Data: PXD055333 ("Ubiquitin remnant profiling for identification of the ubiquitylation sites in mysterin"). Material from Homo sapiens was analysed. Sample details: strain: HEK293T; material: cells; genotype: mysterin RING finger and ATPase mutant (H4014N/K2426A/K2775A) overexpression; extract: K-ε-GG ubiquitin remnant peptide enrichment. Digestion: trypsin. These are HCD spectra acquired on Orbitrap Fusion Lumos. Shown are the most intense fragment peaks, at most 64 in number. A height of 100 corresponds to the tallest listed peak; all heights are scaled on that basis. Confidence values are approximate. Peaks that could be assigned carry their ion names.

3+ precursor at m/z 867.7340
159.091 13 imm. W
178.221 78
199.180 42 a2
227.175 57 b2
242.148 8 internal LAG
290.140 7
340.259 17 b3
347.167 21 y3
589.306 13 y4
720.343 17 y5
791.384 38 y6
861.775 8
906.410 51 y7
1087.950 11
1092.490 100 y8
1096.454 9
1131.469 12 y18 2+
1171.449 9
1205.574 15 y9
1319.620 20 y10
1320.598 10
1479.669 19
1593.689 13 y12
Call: LLLAGYDDFNC(cam)NIWDAMK(gg)GDR - 0.99
Mods: carbamidomethylation on C11 and a diglycine remnant of ubiquitin on K18 | Monoisotopic mass: 2600.1788 Da | Explained intensity: 74% | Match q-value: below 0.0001 | Organism: Homo sapiens | Observed mass: 2600.180 Da